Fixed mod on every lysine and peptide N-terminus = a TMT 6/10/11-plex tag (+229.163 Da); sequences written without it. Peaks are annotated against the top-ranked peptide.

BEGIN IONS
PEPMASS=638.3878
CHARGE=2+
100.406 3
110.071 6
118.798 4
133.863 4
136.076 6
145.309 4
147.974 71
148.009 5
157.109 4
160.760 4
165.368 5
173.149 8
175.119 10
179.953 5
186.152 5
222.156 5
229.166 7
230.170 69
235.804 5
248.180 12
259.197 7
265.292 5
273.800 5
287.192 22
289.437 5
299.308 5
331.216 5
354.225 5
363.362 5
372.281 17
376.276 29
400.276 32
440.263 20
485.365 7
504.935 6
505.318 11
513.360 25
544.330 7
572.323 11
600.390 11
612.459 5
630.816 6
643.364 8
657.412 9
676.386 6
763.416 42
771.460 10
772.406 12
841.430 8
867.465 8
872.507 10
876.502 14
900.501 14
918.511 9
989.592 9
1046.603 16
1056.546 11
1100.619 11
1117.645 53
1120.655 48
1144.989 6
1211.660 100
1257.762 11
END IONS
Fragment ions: tag ion 230.170, a1 259.197, b1 287.192, a2 372.281, y1 376.276, b2 400.276, a3 485.365, y2 505.318, b3 513.360, b4 600.390, b5 657.412, y4 676.386, y5 763.416, b6 771.460, a7 872.507, y6 876.502, b7 900.501, y7 989.592
Best candidate: GLLSGNEK (0.99)
Mods: only the fixed ones
Chemical formula: C50[13C]8H100N12[15N]2O17
Explained intensity: 38%
Cleavages seen: 7 of 7
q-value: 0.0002
Observed mass: 1274.761 Da
Order not shown by the fragments: none

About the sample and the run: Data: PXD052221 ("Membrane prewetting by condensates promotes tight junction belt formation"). Sample organism: Canis lupus familiaris. Recorded for this sample: strain: MDCK-II. Digested with trypsin. Instrument = Orbitrap Fusion Lumos.